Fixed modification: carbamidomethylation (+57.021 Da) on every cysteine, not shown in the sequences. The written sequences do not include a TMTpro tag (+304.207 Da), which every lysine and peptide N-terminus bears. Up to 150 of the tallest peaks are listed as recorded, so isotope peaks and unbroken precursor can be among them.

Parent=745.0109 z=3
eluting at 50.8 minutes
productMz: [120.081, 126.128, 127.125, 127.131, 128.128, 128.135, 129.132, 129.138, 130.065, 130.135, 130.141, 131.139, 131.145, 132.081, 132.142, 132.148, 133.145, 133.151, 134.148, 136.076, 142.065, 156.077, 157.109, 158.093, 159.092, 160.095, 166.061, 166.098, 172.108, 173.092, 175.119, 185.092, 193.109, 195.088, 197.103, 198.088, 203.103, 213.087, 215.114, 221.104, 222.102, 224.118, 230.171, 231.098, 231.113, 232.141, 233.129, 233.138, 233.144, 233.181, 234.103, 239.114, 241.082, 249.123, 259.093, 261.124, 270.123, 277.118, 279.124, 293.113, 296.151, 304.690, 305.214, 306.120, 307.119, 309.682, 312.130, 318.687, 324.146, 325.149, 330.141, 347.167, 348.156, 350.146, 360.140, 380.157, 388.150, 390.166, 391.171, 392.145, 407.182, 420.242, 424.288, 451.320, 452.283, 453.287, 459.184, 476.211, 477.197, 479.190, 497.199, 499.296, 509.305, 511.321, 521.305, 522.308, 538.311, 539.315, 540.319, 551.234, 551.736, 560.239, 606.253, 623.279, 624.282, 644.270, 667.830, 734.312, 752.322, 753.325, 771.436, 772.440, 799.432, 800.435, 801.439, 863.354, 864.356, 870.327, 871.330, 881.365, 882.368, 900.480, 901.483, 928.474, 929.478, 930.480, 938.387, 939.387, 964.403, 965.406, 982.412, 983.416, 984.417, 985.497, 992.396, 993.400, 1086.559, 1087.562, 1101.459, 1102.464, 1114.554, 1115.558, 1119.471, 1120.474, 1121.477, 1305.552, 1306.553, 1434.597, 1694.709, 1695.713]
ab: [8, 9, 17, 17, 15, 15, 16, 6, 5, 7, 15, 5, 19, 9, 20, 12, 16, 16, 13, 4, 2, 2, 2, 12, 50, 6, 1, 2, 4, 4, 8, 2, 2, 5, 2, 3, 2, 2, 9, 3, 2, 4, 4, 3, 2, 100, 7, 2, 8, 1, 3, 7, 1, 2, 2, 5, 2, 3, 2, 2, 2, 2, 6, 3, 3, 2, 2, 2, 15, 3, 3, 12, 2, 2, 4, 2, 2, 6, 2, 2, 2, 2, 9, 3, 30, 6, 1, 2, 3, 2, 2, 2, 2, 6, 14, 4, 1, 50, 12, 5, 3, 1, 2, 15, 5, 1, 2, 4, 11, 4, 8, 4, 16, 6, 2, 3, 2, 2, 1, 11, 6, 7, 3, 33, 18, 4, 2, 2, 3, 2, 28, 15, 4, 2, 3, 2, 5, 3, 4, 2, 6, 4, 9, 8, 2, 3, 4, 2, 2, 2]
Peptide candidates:
#1 FSPYEWHTEEFEDGR, probability 99%
Elemental formula: C96[13C]7H138N22[15N]2O32 | Calculated monoisotopic mass: 2232.0085 Da | Cleavages seen: 13 of 14 | Protein: Glutamate receptor 2 (Gria2, P19491) | Organism: Rattus norvegicus | Order taken from the database: P3-Y4
Ions assigned: 120.081: immonium F, 126.128: reporter, 127.125: reporter, 127.131: reporter, 128.128: reporter, 128.135: reporter, 129.132: reporter, 129.138: reporter, 130.135: reporter, 130.141: reporter, 131.139: reporter, 131.145: reporter, 132.142: reporter, 132.148: reporter, 133.145: reporter, 133.151: reporter, 134.148: reporter, 136.076: immonium Y, 157.109: y1-H2O, 158.093: y1-NH3, 159.092: immonium W, 160.095: immonium W isotope, 175.119: y1, 185.092: SP internal, 203.103: TE-CO internal, 213.087: TE-H2O internal, 215.114: y2-NH3, 221.104: HT-H2O internal, 231.098: TE internal, 232.141: y2, 233.129: PY-CO internal, 233.144: y2 isotope, 239.114: HT internal, 241.082: EE-H2O internal, 249.123: EF-CO internal, 259.093: EE internal, 261.124: PY internal, 277.118: EF internal, 293.113: YE internal, 296.151: WH-CO internal, 305.214: tag ion, 324.146: WH internal, 325.149: WH internal isotope, 330.141: y3-NH3, 347.167: y3, 348.156: SPY internal, 360.140: TEE internal, 390.166: PYE internal, 391.171: PYE internal isotope, 392.145: FED internal, 424.288: a1, 452.283: b1, 453.287: b1 isotope, 459.184: y4-NH3, 476.211: y4, 477.197: SPYE internal, 479.190: YEW internal, 497.199: HTEE internal, 511.321: a2, 521.305: b2-H2O, 522.308: b2-H2O isotope, 539.315: b2, 540.319: b2 isotope, 551.234: y9-H2O++, 551.736: y9-H2O++ isotope, 560.239: y9++, 606.253: y5-NH3, 623.279: y5, 624.282: y5 isotope, 644.270: y10-H2O++, 667.830: b8-H2O++, 734.312: y6-H2O, 752.322: y6, 753.325: y6 isotope, 771.436: a4, 772.440: a4 isotope, 799.432: b4, 800.435: b4 isotope, 801.439: b4 2nd isotope, 863.354: y7-H2O, 864.356: y7-H2O isotope, 881.365: y7, 882.368: y7 isotope, 900.480: a5, 901.483: a5 isotope, 928.474: b5, 929.478: b5 isotope, 930.480: b5 2nd isotope, 964.403: y8-H2O, 965.406: y8-H2O isotope, 982.412: y8, 983.416: y8 isotope, 984.417: y8 2nd isotope, 1086.559: a6, 1087.562: a6 isotope, 1101.459: y9-H2O, 1102.464: y9-H2O isotope, 1114.554: b6, 1115.558: b6 isotope, 1119.471: y9, 1120.474: y9 isotope, 1121.477: y9 2nd isotope, 1305.552: y10, 1306.553: y10 isotope, 1434.597: y11, 1694.709: y13, 1695.713: y13 isotope

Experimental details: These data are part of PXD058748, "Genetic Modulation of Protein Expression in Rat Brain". The biological material was derived from Rattus norvegicus. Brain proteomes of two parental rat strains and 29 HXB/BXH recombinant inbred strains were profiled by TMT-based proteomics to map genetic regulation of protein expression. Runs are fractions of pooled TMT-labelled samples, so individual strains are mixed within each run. The sample: material: whole brain. The protease here was trypsin. Acquisition details: instrument Orbitrap Fusion, fragmentation HCD.